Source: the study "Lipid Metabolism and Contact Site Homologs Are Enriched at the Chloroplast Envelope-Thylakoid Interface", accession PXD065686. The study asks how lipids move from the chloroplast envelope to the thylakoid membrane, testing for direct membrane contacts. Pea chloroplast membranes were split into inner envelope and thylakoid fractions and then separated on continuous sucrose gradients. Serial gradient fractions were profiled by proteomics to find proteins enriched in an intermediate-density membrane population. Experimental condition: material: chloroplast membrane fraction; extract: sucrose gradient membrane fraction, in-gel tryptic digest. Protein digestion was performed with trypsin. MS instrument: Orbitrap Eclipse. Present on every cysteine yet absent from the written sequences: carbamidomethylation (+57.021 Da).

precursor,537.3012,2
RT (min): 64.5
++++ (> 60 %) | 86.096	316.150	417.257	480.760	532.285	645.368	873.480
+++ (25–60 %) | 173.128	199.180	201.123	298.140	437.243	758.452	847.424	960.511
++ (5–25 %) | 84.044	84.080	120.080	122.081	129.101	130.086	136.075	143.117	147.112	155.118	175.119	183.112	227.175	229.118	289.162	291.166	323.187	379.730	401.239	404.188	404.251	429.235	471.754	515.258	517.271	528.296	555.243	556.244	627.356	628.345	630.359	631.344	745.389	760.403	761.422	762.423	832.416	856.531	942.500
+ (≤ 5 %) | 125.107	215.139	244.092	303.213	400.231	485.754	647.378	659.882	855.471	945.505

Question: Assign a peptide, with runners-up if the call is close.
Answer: LSDLLDNRK
Est. probability: 99%

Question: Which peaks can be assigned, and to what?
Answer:
- 147.11: y1
- 303.21: y2
- 417.26: y3
- 532.29: y4
- 645.37: y5
- 323.19: y5++
- 758.45: y6
- 379.73: y6++
- 873.48: y7
- 437.24: y7++
- 960.51: y8
- 480.76: y8++
- 201.12: b2
- 316.15: b3
- 429.24: b4
- 129.10: y1-H2O
- 130.09: y1-NH3
- 400.23: y3-NH3
- 515.26: y4-NH3
- 627.36: y5-H2O
- 628.35: y5-NH3
- 855.47: y7-H2O
- 942.50: y8-H2O
- 471.75: y8-H2O++
- 183.11: b2-H2O
- 298.14: b3-H2O
- 173.13: a2
- 401.24: a4
- 528.30: p-H2O++
- 199.18: int LL-CO
- 227.18: int LL
- 229.12: int DL
- 84.08: K-NH3 immonium
- 86.10: L/I immonium

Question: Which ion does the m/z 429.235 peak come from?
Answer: m/z: 429.235 | Ion: b4 | Description: the first 4 residues (LSDL), charge 1+

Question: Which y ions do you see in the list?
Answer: y1, y2, y3, y4, y5, y6, y7 and y8.

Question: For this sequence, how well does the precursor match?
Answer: Taking 537.3011 as the calculated m/z, the error equals +0.2 ppm.

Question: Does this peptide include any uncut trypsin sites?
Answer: 1 in total, after R8.